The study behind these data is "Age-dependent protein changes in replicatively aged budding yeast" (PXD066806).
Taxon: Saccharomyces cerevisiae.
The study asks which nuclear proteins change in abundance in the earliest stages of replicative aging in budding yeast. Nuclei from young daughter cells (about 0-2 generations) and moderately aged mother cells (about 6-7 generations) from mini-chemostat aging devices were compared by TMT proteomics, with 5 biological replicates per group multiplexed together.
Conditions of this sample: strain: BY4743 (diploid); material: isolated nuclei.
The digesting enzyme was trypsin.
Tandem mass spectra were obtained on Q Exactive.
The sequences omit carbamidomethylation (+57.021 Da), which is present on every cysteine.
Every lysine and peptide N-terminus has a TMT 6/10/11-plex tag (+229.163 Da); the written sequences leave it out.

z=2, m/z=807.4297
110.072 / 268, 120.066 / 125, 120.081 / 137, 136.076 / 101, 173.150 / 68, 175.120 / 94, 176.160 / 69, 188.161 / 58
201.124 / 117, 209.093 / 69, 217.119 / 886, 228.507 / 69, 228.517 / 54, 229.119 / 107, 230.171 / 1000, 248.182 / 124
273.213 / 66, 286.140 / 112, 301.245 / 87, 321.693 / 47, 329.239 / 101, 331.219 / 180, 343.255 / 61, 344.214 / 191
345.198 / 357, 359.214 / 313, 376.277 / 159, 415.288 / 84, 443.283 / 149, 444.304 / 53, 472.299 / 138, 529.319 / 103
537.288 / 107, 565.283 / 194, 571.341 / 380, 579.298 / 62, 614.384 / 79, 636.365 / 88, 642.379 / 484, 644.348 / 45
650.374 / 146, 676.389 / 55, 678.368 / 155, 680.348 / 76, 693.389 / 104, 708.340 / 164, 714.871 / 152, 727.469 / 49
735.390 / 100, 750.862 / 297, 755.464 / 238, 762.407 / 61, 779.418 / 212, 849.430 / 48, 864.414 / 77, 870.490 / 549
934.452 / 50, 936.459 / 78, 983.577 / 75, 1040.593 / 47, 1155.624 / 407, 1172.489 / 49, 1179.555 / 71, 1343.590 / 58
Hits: {"NVQAIDLGDIEPT": 0.99}
Calculated monoisotopic mass: 1612.8511 Da
Explained intensity: 47%
Source protein: Vesicular-fusion protein SEC18 (SEC18, P18759)
Protein's organism: Saccharomyces cerevisiae
Precursor neutral mass: 1612.845 Da
Cleavage: one end was not made by the enzyme
Stretches of unproven order: I10-E11
Fragment assignments: 120.066 -> y1, 217.119 -> y2, 344.214 -> b1, 443.283 -> b2, 571.341 -> b3, 642.379 -> b4, 755.464 -> b5, 870.490 -> b6, 983.577 -> b7, 1040.593 -> b8, 1155.624 -> b9, 415.288 -> a2, 614.384 -> a4, 727.469 -> a5, 286.140 -> int(DLG), 230.171 -> tag ion